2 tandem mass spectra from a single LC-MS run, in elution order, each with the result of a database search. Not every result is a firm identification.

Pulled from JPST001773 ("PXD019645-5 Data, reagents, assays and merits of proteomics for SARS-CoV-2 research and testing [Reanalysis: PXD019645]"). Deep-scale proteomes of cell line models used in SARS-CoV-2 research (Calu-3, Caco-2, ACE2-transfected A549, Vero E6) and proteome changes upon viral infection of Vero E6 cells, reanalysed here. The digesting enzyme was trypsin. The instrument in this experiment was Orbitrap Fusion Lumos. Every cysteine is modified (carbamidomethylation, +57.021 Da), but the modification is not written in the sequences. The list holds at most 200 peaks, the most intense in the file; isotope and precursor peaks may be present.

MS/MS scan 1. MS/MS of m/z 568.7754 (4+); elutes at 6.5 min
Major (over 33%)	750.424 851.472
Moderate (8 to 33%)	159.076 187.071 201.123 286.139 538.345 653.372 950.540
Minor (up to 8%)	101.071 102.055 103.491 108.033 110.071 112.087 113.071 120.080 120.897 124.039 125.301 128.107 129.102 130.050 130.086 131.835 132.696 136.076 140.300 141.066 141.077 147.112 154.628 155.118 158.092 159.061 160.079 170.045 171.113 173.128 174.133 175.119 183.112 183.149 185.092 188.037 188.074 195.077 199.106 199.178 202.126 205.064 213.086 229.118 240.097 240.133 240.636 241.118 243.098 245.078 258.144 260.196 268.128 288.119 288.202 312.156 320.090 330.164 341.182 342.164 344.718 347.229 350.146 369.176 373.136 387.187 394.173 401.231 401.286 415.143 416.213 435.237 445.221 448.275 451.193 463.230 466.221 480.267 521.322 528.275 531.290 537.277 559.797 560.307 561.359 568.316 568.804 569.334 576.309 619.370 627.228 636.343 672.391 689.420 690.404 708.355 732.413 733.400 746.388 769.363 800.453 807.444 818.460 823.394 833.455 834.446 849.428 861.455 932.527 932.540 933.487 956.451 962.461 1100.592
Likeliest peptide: none found

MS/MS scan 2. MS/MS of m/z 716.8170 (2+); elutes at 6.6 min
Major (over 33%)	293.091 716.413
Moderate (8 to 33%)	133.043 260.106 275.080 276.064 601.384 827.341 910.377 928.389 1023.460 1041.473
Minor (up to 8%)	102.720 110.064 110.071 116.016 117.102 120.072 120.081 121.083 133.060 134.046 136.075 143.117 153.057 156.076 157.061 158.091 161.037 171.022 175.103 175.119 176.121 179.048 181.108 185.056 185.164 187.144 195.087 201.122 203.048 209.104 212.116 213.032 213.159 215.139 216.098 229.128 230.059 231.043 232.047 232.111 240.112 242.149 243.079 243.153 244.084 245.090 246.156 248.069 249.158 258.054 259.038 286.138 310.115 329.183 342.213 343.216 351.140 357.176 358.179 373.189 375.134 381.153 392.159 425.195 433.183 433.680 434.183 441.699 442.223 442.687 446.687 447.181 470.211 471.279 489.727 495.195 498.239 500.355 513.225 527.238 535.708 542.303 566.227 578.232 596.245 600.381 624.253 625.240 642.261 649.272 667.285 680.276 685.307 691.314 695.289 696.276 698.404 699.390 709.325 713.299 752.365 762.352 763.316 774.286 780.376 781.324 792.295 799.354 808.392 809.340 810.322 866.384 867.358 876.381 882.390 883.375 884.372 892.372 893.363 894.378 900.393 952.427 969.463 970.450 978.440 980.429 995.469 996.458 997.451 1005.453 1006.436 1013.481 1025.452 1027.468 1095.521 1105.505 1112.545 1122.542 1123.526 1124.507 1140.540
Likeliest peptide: none found